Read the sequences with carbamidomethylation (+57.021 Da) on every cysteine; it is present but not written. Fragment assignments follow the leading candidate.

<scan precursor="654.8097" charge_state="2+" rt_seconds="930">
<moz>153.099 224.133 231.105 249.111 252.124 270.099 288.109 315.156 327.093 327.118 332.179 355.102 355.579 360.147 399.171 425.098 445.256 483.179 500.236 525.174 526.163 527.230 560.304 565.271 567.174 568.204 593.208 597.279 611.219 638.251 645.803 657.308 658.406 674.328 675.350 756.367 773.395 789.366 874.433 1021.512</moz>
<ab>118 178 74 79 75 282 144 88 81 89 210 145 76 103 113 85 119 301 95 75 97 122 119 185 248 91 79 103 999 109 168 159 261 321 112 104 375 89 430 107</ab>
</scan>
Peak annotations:
270.099 b3-H2O
288.109 b3
315.156 y3-NH3
332.179 y3
445.256 y4
560.304 y5
645.803 precursor-H2O++
657.308 y6-NH3
674.328 y6
756.367 y7-NH3
773.395 y7
874.433 y8
1021.512 y9
Shortlist: {"GTEFTVNDLQGK": 0.90}
PTMs: none; Elemental formula: C56H89N15O21; Error: -23.6 ppm; Matched intensity: 39%; Cleavages seen: 7 of 11; Order not fixed by the main ion series: G1-E3, Q10-K12

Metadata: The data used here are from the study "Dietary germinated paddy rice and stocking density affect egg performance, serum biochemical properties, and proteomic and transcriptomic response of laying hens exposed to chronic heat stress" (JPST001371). The sample is from Gallus gallus. Conditions of this sample: strain: Hy-line Brown; material: serum; heat stress: chronic cyclic 27-35 °C; method: nanoLC-MS/MS Q-TOF positive mode. The protease used was trypsin.